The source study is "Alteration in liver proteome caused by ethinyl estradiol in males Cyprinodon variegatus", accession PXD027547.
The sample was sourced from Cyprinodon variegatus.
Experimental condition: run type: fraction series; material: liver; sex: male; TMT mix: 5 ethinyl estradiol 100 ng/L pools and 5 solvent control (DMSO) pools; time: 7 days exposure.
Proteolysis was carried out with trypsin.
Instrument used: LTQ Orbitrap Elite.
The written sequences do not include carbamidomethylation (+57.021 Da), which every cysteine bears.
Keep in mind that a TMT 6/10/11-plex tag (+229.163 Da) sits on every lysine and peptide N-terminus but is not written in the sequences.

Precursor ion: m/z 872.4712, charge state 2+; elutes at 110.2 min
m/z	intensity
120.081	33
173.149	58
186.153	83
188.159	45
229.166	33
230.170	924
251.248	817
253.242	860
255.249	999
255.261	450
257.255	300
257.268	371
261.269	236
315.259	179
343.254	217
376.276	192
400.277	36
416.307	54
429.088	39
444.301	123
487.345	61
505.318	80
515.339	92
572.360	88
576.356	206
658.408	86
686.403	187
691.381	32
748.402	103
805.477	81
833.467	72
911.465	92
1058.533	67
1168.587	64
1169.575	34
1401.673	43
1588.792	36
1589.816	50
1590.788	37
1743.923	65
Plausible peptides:
* LTAGNFYGDAEK: high, 99%
Mods: only the fixed ones
Backbone bonds with an ion: 11 of 11
Protein match: Calreticulin (A0A3Q2G0E5)
Taxon: Cyprinodon variegatus
Precursor neutral mass: 1742.928 Da
Ions assigned: imm(F) = 120.081 | whole tag = 230.170 | a1 = 315.259 | b1 = 343.254 | y1 = 376.276 | a2 = 416.307 | b2 = 444.301 | a3 = 487.345 | y2 = 505.318 | b3 = 515.339 | b4 = 572.360 | y3 = 576.356 | a5 = 658.408 | b5 = 686.403 | y4 = 691.381 | y5 = 748.402 | a6 = 805.477 | b6 = 833.467 | y6 = 911.465 | y7 = 1058.533 | b9 = 1168.587 | y11 = 1401.673 | precursor = 1743.923